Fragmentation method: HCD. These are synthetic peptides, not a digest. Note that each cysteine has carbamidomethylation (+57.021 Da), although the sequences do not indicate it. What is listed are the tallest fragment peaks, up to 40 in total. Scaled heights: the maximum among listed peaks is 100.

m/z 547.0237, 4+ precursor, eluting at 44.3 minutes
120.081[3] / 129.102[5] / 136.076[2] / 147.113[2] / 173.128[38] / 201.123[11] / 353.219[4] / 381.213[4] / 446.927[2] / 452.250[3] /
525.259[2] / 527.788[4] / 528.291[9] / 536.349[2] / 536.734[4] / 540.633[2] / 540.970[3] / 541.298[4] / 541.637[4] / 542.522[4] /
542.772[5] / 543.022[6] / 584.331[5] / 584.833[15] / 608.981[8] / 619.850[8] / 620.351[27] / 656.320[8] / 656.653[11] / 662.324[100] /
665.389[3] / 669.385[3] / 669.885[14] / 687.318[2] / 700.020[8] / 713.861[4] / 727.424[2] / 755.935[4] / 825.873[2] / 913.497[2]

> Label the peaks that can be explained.
y1 +K at 147.11 | y4 +LYI at 536.35 | y5 +E at 665.39 | y7 +TF at 913.50 | y14^3 at 608.98 | y15^3 +C at 662.32 | y16^3 +L at 700.02 | b2 +SL at 201.12 | b11^2 at 687.32 | y1-H2O at 129.10 | a2 at 173.13 | prec-H2O^4 at 542.52 | prec-NH3^4 at 542.77 | F immonium at 120.08 | Y immonium at 136.08 | prec-NH3^4 iso1 at 543.02

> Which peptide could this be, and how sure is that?
SLCLFRENHDTFELYIK (99%)

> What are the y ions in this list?
y1, y4, y5, y7, y14, y15 and y16.

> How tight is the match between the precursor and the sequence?
Expected m/z 547.0241; deviation -0.8 ppm.